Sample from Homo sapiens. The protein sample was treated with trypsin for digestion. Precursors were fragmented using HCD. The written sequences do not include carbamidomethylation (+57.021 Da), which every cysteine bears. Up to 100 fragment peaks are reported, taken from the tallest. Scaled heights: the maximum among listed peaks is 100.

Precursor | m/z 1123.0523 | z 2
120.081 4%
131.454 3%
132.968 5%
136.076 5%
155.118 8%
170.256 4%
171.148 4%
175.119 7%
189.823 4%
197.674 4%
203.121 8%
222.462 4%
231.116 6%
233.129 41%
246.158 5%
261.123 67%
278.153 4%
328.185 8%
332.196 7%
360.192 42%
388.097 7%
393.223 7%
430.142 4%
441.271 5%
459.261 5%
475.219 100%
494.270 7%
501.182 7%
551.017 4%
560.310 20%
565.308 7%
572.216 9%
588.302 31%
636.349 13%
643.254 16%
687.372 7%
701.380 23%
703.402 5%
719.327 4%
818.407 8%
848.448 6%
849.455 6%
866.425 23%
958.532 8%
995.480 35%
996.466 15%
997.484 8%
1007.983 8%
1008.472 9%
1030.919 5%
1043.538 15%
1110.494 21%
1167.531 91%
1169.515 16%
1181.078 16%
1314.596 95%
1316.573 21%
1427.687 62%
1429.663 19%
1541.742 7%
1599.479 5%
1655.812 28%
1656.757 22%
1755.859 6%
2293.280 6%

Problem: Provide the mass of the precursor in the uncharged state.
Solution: 2244.090 Da, from (m/z − 1.00728) × 2.

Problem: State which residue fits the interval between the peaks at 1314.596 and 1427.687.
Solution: The peaks are 113.091 apart, matching leucine or isoleucine (L/I) with residue mass 113.084.

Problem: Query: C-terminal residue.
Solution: R = arginine.

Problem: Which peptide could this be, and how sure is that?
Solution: VMPYVDILFGN(+0.98)ETEAATFAR
Assignment confidence: 99%

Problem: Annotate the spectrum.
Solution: 175.119: y1, 246.158: y2, 393.223: y3, 494.270: y4, 565.308: y5, 636.349: y6, 866.425: y8, 995.480: y9, 1110.494: y10, 1167.531: y11, 1314.596: y12, 1427.687: y13, 1655.812: y15, 1007.983: y18++, 231.116: b2, 818.407: b7, 203.121: a2, 233.129: int PY-CO, 261.123: int PY, 328.185: int VDI, 360.192: int PYV, 441.271: int VDIL, 475.219: int PYVD, 588.302: int PYVDI, 120.081: F immonium, 136.076: Y immonium

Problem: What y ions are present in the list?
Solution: y1, y2, y3, y4, y5, y6, y8, y9, y10, y11, y12, y13, y15 and y18.

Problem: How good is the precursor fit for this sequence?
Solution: A theoretical m/z of 1123.0459 puts the error at +5.7 ppm.

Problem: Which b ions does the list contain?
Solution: b2 and b7.

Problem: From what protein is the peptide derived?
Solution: Adenosine kinase (ADK, P55263), residues 230 to 249.